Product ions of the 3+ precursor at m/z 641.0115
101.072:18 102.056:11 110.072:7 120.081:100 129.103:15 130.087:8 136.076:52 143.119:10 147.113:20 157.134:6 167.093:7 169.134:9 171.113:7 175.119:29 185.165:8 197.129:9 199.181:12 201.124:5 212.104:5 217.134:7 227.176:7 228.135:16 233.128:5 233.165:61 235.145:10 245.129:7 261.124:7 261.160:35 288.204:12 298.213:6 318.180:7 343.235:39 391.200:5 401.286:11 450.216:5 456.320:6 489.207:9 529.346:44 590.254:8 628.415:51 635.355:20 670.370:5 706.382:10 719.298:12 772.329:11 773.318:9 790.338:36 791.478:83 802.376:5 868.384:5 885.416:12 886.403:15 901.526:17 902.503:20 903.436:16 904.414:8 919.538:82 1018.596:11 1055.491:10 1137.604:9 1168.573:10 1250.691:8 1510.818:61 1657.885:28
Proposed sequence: TPNNYEALVQYVQLLR (prob. 0.99)
Mass error: +1.1 ppm | Explained intensity: 48% | Backbone bonds with an ion: 10 of 15 | From protein: Uncharacterized protein (Tb09.160.5670, Q38EI1) | Protein positions: 988-1003 | Protein's organism: Trypanosoma brucei | Residues the ladder does not order: T1-Y5, L8-V9
Fragment annotation:
Q immonium: 101.07
E immonium: 102.06
Y immonium: 136.08
a2: 171.11
y1: 175.12
internal-LL-CO: 199.18
internal-PN: 212.10
internal-LL: 227.18
internal-VQ: 228.14
y2: 288.20
internal-VQY: 391.20
y3: 401.29
internal-PNNY: 489.21
y4: 529.35
b5: 590.25
y5: 628.42
b6: 719.30
b7-H2O: 772.33
b7-NH3: 773.32
b7: 790.34
y6: 791.48
b8-H2O: 885.42
b8-NH3: 886.40
y7-NH3: 902.50
y7: 919.54

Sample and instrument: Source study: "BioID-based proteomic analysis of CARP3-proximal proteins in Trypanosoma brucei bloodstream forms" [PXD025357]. Sampled organism(s): Trypanosoma brucei. The sample: material: cells; time: bloodstream form. enzyme=trypsin. The spectra were recorded on Q Exactive. Peaks come from MaxQuant's processed lists, in which most multiply charged fragments are given as 1+.